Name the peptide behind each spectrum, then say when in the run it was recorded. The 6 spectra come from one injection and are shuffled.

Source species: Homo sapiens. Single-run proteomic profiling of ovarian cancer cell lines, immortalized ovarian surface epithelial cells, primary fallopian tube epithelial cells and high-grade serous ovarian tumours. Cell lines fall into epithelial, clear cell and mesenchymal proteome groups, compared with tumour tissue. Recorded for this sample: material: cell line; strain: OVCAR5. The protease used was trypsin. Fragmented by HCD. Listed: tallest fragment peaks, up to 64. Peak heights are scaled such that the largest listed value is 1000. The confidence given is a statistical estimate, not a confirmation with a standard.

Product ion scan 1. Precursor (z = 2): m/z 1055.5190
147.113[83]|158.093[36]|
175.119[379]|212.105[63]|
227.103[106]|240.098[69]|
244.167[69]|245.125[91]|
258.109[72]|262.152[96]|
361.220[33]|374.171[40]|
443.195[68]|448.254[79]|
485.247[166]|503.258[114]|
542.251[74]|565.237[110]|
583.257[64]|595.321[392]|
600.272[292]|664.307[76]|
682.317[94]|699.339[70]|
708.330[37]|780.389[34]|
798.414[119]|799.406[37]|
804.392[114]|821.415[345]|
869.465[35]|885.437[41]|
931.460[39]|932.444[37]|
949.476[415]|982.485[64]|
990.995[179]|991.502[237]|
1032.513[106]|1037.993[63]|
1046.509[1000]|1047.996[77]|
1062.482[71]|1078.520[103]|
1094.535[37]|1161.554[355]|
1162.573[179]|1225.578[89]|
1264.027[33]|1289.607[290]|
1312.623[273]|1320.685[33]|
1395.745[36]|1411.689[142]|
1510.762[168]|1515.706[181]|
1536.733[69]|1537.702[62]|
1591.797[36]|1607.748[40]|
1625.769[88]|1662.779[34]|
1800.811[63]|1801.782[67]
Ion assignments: 1046.509 (parent-H2O^2); 949.476 (y_8); 595.321 (y_5); 175.119 (y_1); 1161.554 (b_10); 821.415 (y_7); 600.272 (b_5); 1289.607 (b_11); 1312.623 (y_11); 991.502 (y_17^2 13C); 1515.706 (b_13); 990.995 (y_17^2); 1510.762 (y_13); 485.247 (b_4); 1411.689 (y_12); 798.414 (b_7); 804.392 (y_7-NH3); 227.103 (int(PE)); 1032.513 (b_9); 1078.520 (y_9); 262.152 (y_2); 682.317 (b_6-NH3); 245.125 (y_2-NH3); 1225.578 (y_10); 1625.769 (y_14); 448.254 (y_4); 258.109 (b_2); 699.339 (b_6); 240.098 (b_2-H2O); 982.485 (y_17-NH3^2); 885.437 (b_8); 374.171 (int(PEF)); 931.460 (y_8-H2O); 932.444 (y_8-NH3); 158.093 (y_1-NH3); 1662.779 (b_14); 361.220 (y_3)
Match: EQARDVVSFEQPEFSVSR
Assignment confidence: 0.99
Other contenders: none
RT (min): 127.7

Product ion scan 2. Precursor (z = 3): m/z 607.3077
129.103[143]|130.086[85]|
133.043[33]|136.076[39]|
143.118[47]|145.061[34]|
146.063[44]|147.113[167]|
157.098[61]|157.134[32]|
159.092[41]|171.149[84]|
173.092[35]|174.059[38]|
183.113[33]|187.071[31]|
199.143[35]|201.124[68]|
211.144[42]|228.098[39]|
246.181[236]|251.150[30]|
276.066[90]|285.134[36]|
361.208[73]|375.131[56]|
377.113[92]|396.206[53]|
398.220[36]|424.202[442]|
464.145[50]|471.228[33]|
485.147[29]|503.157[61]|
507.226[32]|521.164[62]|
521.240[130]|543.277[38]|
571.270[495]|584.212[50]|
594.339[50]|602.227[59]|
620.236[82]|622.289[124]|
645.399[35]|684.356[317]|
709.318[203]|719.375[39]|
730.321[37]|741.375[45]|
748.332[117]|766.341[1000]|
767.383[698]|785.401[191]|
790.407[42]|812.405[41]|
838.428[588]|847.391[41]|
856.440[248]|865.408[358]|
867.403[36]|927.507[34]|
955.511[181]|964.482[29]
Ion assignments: 766.341 (y_7); 838.428 (b_7-H2O); 571.270 (b_4); 424.202 (b_3); 865.408 (y_8); 684.356 (b_5); 856.440 (b_7); 246.181 (y_2); 709.318 (y_6); 785.401 (b_6); 955.511 (b_8); 147.113 (y_1); 129.103 (y_1-H2O); 521.240 (y_4); 622.289 (y_5); 748.332 (y_7-H2O); 377.113 (int(TC[+57.0215]D)); 276.066 (int(C[+57.0215]D)); 130.086 (y_1-NH3); 171.149 (int(VV-CO)); 361.208 (y_3); 157.098 (int(VG)); 375.131 (int(C[+57.0215]DV)); 396.206 (a_3); 464.145 (int(STC[+57.0215]D)); 146.063 (a_1); 847.391 (y_8-H2O); 174.059 (b_1); 543.277 (a_4); 285.134 (int(HF)); 398.220 (int(LHF)); 173.092 (int(TA)); 199.143 (int(VV)); 927.507 (a_8); 145.061 (int(GS)); 133.043 (Imm-C(cam)); 251.150 (int(LH)); 964.482 (y_9)
Match: [+42.0106]-MLHFLTAVVGSTC[+57.0215]DVK
Assignment confidence: 0.99
Other contenders: none
RT (min): 243.1

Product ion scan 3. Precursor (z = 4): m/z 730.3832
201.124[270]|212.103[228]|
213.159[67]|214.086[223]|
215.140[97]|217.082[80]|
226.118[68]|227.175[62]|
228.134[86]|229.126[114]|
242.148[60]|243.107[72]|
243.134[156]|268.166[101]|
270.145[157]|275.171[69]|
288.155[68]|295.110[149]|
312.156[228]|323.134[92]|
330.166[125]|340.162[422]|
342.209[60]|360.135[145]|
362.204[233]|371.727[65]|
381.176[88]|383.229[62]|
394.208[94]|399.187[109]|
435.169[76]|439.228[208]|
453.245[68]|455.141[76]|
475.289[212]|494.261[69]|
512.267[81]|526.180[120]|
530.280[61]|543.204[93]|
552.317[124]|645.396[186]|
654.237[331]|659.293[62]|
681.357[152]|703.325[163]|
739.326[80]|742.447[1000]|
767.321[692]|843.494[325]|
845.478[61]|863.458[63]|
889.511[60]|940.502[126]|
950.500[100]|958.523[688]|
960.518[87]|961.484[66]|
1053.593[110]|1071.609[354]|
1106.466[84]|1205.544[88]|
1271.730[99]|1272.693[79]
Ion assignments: 742.447 (y_8); 767.321 (b_6); 958.523 (y_10); 340.162 (int(PNQ)); 1071.609 (y_11); 654.237 (b_5); 843.494 (y_9); 201.124 (y_2-NH3); 362.204 (y_4); 212.103 (int(PN)); 312.156 (int(LES-H2O)); 475.289 (y_5); 439.228 (int(PNQV)); 645.396 (y_7); 703.325 (b_6-CH4SO); 270.145 (int(SIS-H2O)); 243.134 (int(LE)); 681.357 (int(PNQVLE)); 295.110 (b_2); 360.135 (int(C[+57.0215]AQ)); 940.502 (y_10-H2O); 330.166 (int(LES)); 552.317 (int(PNQVL)); 526.180 (b_4); 1053.593 (y_11-H2O); 268.166 (int(PGI)); 1271.730 (y_13); 215.140 (int(LE-CO)); 1205.544 (b_10); 228.134 (int(QV)); 1106.466 (b_9); 739.326 (a_6); 217.082 (int(ES)); 455.141 (b_3); 243.107 (int(NQ)); 275.171 (y_3); 453.245 (int(QLPN)); 288.155 (int(SIS)); 213.159 (int(VL)); 371.727 (y_8^2); 227.175 (int(II)); 242.148 (int(QL))
Match: FM[+15.9949]C[+57.0215]AQLPNQVLESISIIDTPGILSGAK
Assignment confidence: 0.99
Other contenders: none
RT (min): 242.7

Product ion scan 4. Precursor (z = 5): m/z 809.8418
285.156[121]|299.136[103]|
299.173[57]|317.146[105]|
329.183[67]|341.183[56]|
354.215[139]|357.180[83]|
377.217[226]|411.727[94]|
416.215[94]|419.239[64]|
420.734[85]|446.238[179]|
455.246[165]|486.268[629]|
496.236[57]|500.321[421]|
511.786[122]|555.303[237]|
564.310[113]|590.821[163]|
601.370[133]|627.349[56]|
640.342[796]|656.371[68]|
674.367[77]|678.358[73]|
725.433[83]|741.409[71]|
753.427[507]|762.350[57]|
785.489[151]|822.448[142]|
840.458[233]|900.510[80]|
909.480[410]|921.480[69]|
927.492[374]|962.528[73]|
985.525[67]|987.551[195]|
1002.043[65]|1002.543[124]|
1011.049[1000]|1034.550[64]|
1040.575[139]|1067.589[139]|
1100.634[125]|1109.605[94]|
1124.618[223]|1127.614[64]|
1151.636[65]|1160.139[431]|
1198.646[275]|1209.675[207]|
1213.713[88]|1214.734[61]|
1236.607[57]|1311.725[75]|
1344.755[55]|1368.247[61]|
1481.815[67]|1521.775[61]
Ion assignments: 1011.049 (y_18^2); 640.342 (b_6); 486.268 (b_4); 753.427 (b_7); 1160.139 (y_21^2); 500.321 (y_4); 909.480 (b_9-H2O); 927.492 (b_9); 1198.646 (b_12); 555.303 (b_11-H2O^2); 840.458 (b_8); 377.217 (b_7^2); 1124.618 (y_20^2); 1209.675 (y_22^2); 987.551 (y_9); 455.246 (b_9-H2O^2); 590.821 (b_12-H2O^2); 785.489 (y_7); 822.448 (b_8-H2O); 1040.575 (b_10); 354.215 (b_3-NH3); 1067.589 (y_19^2); 601.370 (y_5); 1100.634 (y_10); 1002.543 (y_28^3); 511.786 (b_10-H2O^2); 285.156 (int(VAN)); 564.310 (b_11^2); 317.146 (int(STQ)); 299.136 (int(STQ-H2O)); 416.215 (int(STQV)); 411.727 (b_8-H2O^2); 1109.605 (b_11-H2O); 1213.713 (y_11); 420.734 (b_8^2); 725.433 (a_7); 900.510 (y_8); 674.367 (y_18^3); 1311.725 (b_13); 962.528 (y_17^2); 741.409 (y_13^2); 656.371 (b_13^2); 329.183 (int(TQV)); 1481.815 (y_13); 1002.043 (y_18-H2O^2); 1127.614 (b_11); 496.236 (int(VQHM)); 299.173 (int(QVA)); 1344.755 (y_12)
Match: RLTDPGLSSLSALSTQVANLPNTVQHMLLSDALTPQKK
Assignment confidence: 0.99
Other contenders: none
RT (min): 243.0

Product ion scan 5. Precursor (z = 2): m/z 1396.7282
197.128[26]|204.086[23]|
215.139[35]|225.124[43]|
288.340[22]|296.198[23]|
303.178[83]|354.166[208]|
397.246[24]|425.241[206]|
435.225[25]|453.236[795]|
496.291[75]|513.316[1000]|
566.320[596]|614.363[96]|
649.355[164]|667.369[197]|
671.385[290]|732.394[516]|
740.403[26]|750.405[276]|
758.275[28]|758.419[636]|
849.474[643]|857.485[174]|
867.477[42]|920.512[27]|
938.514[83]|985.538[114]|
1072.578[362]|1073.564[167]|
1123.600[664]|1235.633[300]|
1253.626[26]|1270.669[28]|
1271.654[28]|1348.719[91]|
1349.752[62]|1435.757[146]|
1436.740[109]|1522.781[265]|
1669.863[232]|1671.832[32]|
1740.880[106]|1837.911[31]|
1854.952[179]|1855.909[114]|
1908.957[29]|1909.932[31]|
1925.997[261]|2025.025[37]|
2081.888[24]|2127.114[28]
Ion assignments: 513.316 (y_4); 453.236 (b_4); 1123.600 (b_11); 849.474 (b_8-H2O); 758.419 (y_7); 566.320 (b_5); 1072.578 (y_10); 1235.633 (y_11); 671.385 (y_6); 750.405 (b_7-H2O); 1522.781 (y_14); 1925.997 (y_18); 1669.863 (y_15); 354.166 (b_3); 425.241 (a_4); 667.369 (b_6); 1854.952 (y_17); 857.485 (y_8); 649.355 (b_6-H2O); 1435.757 (y_13); 985.538 (y_9); 1740.880 (y_16); 614.363 (y_5); 1348.719 (y_12); 938.514 (b_9); 303.178 (y_2); 496.291 (y_4-NH3); 225.124 (b_2); 867.477 (b_8); 2025.025 (y_19); 215.139 (int(LT)); 1837.911 (y_17-NH3); 1908.957 (y_18-NH3); 1270.669 (b_12); 920.512 (b_9-H2O); 1253.626 (b_12-NH3); 740.403 (y_7-H2O); 197.128 (a_2); 435.225 (b_4-H2O)
Match: [-17.0265]-QIEVLTTVANAFSSLYSQVSGTPLQR
Assignment confidence: 0.99
Other contenders: none
RT (min): 255.7

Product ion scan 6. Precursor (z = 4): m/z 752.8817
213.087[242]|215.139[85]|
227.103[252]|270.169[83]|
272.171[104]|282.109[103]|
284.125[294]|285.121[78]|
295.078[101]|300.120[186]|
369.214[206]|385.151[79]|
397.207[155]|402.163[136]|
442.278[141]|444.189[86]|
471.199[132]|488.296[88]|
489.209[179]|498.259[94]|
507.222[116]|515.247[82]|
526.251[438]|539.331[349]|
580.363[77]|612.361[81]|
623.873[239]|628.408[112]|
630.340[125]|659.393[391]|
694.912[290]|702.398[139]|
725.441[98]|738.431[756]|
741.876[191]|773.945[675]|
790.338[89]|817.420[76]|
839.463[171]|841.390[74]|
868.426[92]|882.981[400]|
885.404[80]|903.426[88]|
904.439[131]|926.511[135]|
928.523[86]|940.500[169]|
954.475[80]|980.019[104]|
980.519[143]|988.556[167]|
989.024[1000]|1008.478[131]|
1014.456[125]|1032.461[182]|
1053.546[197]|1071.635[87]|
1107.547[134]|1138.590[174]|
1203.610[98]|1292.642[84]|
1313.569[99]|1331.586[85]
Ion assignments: 989.024 (y_19^2); 738.431 (y_14^2); 773.945 (y_15^2); 526.251 (int(PEGLE)); 882.981 (y_17^2); 659.393 (y_12^2); 284.125 (int(PEG)); 694.912 (y_13^2); 227.103 (int(PE)); 213.087 (int(PD)); 623.873 (y_11^2); 1053.546 (y_20^2); 300.120 (int(PDS)); 1032.461 (b_11); 489.209 (b_6-H2O); 1138.590 (y_22^2); 839.463 (y_16^2); 940.500 (y_18^2); 397.207 (int(PEGL)); 980.519 (y_19-NH3^2); 1014.456 (b_11-H2O); 507.222 (b_6); 272.171 (y_2); 980.019 (y_19-H2O^2); 282.109 (int(PDS-H2O)); 1313.569 (b_14-H2O); 725.441 (y_6); 790.338 (b_9); 903.426 (b_10); 488.296 (y_8^2); 1071.635 (y_9-NH3); 1331.586 (b_14); 612.361 (y_5); 885.404 (b_10-H2O); 580.363 (y_10^2)
Match: GFGSSAPEGLEPDSMASAASALHLLSPRPR
Assignment confidence: 0.99
Other contenders: none
RT (min): 201.1